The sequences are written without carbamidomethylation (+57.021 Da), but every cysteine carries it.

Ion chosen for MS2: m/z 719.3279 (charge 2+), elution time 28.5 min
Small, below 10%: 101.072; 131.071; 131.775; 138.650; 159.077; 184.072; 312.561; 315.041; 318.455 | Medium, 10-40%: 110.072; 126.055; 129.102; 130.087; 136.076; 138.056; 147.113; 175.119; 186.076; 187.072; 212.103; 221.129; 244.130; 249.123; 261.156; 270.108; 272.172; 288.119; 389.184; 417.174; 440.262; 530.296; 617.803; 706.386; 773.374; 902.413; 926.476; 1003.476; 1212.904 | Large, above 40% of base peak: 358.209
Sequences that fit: {"ADTFTEENATPNK": 0.99}
Formula: C60H92N16O25; Precursor error: -0.5 ppm; Intensity explained: 60%; Cleavages seen: 9 of 12; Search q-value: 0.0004; Measured neutral mass: 1436.641 Da
Peak labels:
- y1-H2O, 129.10
- y1-NH3, 130.09
- y1, 147.11
- a2, 159.08
- b2, 187.07
- internal PN, 212.10
- internal TF-CO, 221.13
- y2-NH3, 244.13
- internal TF, 249.12
- y2, 261.16
- b3-H2O, 270.11
- b3, 288.12
- y3, 358.21
- b4-H2O, 417.17
- y5, 530.30
- y7, 773.37
- y8, 902.41
- y9, 1003.48

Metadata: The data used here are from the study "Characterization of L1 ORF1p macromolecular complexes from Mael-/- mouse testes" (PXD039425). In terms of species, the sample is from Mus musculus. Recorded for this sample: strain: C57BL/6; material: testis extract; genotype: Mael knockout; time: 3 months of age; treatment: anti-ORF1p immunoprecipitation; extract: 300 mM KCl wash; rnase treatment: none. Peptides were generated by digestion with trypsin. Which instrument and fragmentation? Q Exactive and HCD.